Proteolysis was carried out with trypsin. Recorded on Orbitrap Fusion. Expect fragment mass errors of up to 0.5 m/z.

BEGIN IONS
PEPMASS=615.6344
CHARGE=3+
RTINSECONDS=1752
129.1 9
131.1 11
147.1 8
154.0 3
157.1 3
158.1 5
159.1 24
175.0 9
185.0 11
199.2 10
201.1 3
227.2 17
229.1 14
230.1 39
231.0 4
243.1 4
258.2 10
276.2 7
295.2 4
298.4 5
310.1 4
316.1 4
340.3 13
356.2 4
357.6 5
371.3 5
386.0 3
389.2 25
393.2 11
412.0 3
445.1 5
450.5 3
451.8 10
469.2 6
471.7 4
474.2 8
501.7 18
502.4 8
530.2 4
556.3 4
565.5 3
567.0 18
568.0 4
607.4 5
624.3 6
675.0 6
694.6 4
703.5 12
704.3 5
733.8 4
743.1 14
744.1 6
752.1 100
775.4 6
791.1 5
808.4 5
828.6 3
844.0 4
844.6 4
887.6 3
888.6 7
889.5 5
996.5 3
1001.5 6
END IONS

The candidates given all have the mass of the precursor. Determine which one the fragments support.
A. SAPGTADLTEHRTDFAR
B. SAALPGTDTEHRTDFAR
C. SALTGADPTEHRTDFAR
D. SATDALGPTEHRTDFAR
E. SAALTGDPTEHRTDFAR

The answer is B.

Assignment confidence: very strong, 99%
Labelled peaks: 131.1 [a2], 157.1 [y1-H2O], 158.1 [y1-NH3], 159.1 [b2], 175.0 [y1], 229.1 [y2-NH3], 230.1 [b3], 393.2 [y3], 451.8 [y7++], 501.7 [y13+++], 567.0 [y9++], 624.3 [y10++], 675.0 [y11++], 703.5 [y12++], 743.1 [y13-H2O++], 752.1 [y13++], 808.4 [y14++], 844.0 [y15++]